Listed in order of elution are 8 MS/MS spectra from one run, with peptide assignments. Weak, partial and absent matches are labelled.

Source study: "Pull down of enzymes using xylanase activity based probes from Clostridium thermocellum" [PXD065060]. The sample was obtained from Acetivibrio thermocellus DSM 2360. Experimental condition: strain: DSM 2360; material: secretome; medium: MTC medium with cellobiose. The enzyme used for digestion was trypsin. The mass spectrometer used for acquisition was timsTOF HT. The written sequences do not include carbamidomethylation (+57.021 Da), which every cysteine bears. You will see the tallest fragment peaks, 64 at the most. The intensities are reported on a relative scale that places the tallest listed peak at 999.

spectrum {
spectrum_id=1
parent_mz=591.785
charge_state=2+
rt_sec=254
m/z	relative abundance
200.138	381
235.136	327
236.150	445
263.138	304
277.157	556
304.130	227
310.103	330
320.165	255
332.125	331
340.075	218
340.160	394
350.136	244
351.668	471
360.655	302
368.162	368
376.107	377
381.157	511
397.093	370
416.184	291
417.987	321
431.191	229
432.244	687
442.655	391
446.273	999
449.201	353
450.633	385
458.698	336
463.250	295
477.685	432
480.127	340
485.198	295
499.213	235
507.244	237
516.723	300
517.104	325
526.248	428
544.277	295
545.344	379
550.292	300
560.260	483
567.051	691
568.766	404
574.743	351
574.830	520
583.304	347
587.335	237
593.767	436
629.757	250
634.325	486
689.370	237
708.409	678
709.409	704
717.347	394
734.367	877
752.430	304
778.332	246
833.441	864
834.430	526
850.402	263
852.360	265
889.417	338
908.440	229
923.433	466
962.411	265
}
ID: EGYVTNSIDGK - low, 50%
Interpreted peaks: 432.244 = y(4); 734.367 = y(7); 833.441 = y(8); 350.136 = b(3); 449.201 = b(4); 717.347 = y(7)-NH3; 332.125 = b(3)-H2O; 431.191 = b(4)-H2O; 962.411 = b(9)-NH3

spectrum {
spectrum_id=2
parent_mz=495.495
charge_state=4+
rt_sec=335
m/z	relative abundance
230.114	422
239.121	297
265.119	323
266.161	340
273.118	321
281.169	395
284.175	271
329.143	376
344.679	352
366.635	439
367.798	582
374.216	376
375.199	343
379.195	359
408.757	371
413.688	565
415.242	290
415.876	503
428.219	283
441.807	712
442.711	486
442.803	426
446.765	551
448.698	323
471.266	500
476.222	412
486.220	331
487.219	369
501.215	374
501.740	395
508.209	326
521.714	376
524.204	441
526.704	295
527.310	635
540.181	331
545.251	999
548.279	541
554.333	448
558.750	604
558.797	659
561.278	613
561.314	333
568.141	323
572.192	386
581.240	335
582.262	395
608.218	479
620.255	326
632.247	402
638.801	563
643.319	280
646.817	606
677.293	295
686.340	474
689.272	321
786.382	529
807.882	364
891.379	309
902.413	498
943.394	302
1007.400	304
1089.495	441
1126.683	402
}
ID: ALGAEVYSVSTDTHYTHK - high, 90%
Interpreted peaks: 284.175 = y(2); 548.279 = y(4); 786.382 = y(6); 501.740 = y(8)^2; 1089.495 = y(9); 545.251 = y(9)^2; 266.161 = y(2)-H2O; 686.340 = b(7)-H2O

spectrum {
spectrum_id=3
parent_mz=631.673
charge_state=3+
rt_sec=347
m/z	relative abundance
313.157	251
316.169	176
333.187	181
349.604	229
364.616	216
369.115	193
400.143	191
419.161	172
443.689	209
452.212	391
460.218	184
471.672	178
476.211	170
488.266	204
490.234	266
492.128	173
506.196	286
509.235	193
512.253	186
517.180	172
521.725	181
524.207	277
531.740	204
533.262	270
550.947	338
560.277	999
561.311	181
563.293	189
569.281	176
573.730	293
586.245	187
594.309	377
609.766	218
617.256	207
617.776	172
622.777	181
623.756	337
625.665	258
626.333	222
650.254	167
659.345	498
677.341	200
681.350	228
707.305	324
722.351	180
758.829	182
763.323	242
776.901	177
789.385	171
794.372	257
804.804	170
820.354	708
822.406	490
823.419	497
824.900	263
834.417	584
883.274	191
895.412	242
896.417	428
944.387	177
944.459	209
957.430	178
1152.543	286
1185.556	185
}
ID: ILDKATVEKTDFEVER - high, 90%
Interpreted peaks: 794.372 = y(6); 895.412 = y(7); 512.253 = y(8)^2; 1152.543 = y(9); 824.900 = y(14)-H2O^2; 625.665 = precursor-H2O^3

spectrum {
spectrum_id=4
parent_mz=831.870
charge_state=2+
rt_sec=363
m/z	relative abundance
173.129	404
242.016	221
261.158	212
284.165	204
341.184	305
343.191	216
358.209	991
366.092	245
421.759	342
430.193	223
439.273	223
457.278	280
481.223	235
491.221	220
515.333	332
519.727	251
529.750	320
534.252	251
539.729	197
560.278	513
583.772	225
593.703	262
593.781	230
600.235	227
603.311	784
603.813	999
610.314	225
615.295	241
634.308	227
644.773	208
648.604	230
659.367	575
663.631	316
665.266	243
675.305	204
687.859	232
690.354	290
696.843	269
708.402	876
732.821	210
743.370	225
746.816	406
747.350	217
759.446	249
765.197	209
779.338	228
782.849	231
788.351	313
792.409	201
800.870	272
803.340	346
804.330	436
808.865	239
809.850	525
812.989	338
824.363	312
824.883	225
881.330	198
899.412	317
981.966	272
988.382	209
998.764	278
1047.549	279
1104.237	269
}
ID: TPDPECDLDYVPNK - high, 90%
Interpreted peaks: 261.158 = y(2); 358.209 = y(3); 457.278 = y(4); 675.305 = y(11)^2; 732.821 = y(12)^2; 341.184 = y(3)-NH3; 603.311 = y(5)-NH3

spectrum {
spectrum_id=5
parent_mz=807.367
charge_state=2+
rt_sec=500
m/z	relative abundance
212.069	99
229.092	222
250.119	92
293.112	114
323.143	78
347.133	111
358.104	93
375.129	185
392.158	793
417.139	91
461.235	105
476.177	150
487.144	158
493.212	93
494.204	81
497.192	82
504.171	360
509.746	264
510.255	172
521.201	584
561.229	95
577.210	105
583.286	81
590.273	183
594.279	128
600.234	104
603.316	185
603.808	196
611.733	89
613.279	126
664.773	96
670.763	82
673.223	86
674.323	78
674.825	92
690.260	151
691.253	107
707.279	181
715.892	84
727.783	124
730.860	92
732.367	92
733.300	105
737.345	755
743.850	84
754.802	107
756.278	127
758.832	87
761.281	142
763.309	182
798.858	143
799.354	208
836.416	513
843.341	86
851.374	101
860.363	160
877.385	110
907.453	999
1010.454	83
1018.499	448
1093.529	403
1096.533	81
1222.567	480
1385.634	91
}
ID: NNYEWAVFENEAK - very high, 99%
Interpreted peaks: 461.235 = y(4); 590.273 = y(5); 737.345 = y(6); 836.416 = y(7); 907.453 = y(8); 1093.529 = y(9); 1222.567 = y(10); 1385.634 = y(11); 229.092 = b(2); 392.158 = b(3); 521.201 = b(4); 707.279 = b(5); 877.385 = b(7); 212.069 = b(2)-NH3; 375.129 = b(3)-NH3; 504.171 = b(4)-NH3; 690.260 = b(5)-NH3; 761.281 = b(6)-NH3; 860.363 = b(7)-NH3; 798.858 = precursor-NH3^2; 293.112 = internal-YE; 799.354 = precursor-NH3^2 M+1

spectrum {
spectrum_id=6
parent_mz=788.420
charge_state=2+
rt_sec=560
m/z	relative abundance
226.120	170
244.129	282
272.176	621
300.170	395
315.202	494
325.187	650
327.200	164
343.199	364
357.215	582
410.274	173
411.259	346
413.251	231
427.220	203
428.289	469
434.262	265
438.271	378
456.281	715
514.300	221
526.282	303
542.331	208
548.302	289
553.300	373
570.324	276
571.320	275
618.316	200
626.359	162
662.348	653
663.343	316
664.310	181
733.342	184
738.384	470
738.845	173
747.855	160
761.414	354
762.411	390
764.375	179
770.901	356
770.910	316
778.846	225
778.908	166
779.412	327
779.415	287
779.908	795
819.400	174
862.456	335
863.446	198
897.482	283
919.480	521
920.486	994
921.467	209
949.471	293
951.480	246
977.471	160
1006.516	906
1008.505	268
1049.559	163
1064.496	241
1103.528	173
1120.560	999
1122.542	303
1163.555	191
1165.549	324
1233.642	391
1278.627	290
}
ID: VGSVLNSGTVNNSSIK - very high, 99%
Interpreted peaks: 434.262 = y(4); 548.302 = y(5); 662.348 = y(6); 761.414 = y(7); 862.456 = y(8); 919.480 = y(9); 1006.516 = y(10); 1120.560 = y(11); 1233.642 = y(12); 244.129 = b(3); 343.199 = b(4); 456.281 = b(5); 570.324 = b(6); 1103.528 = y(11)-NH3; 226.120 = b(3)-H2O; 325.187 = b(4)-H2O; 438.271 = b(5)-H2O; 553.300 = b(6)-NH3; 315.202 = a(4); 428.289 = a(5); 542.331 = a(6); 779.415 = precursor-H2O^2; 779.908 = precursor-NH3^2; 327.200 = internal-VLN; 357.215 = internal-GSVL

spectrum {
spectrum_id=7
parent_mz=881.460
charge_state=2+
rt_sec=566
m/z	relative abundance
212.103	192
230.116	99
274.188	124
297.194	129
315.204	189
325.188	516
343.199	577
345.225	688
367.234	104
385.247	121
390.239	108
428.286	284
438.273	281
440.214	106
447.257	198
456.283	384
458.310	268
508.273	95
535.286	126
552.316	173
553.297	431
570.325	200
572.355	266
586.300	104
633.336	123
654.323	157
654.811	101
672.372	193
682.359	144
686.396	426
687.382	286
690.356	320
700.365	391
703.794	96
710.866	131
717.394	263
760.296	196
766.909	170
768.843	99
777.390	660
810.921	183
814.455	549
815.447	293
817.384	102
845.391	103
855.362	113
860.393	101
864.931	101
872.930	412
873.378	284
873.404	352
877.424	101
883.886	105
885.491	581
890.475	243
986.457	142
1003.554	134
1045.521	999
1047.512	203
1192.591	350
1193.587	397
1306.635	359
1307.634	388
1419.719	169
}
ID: AASILNFCAQNNIAVR - very high, 99%
Interpreted peaks: 274.188 = y(2); 345.225 = y(3); 458.310 = y(4); 572.355 = y(5); 686.396 = y(6); 814.455 = y(7); 885.491 = y(8); 1045.521 = y(9); 1192.591 = y(10); 1306.635 = y(11); 1419.719 = y(12); 766.909 = y(13)^2; 230.116 = b(3); 343.199 = b(4); 456.283 = b(5); 570.325 = b(6); 717.394 = b(7); 877.424 = b(8); 212.103 = b(3)-H2O; 325.188 = b(4)-H2O; 438.273 = b(5)-H2O; 552.316 = b(6)-H2O; 553.297 = b(6)-NH3; 700.365 = b(7)-NH3; 860.393 = b(8)-NH3; 315.204 = a(4); 428.286 = a(5); 385.247 = internal-ASIL; 1193.587 = y(10) M+1; 1307.634 = y(11) M+1

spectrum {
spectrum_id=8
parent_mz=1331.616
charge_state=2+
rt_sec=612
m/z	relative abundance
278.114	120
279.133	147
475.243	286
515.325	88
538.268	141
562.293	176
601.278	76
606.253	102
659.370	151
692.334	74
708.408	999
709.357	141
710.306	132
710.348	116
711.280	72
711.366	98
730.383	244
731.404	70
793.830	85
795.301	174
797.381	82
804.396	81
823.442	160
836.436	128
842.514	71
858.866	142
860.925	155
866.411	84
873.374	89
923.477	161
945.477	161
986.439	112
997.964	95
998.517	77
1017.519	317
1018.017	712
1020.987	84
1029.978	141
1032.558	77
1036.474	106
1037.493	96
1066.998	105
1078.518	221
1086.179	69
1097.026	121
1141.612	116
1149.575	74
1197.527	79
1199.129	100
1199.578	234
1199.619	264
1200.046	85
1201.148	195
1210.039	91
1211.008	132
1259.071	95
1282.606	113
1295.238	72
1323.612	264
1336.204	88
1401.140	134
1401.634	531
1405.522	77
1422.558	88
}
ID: YNIFYLMHGGGENENTIFSNDVK - high, 90%
Interpreted peaks: 475.243 = y(4); 562.293 = y(5); 709.357 = y(6); 923.477 = y(8); 278.114 = b(2); 538.268 = b(4); 692.334 = y(6)-NH3; 797.381 = b(6)-NH3; 1200.046 = b(21)-H2O^2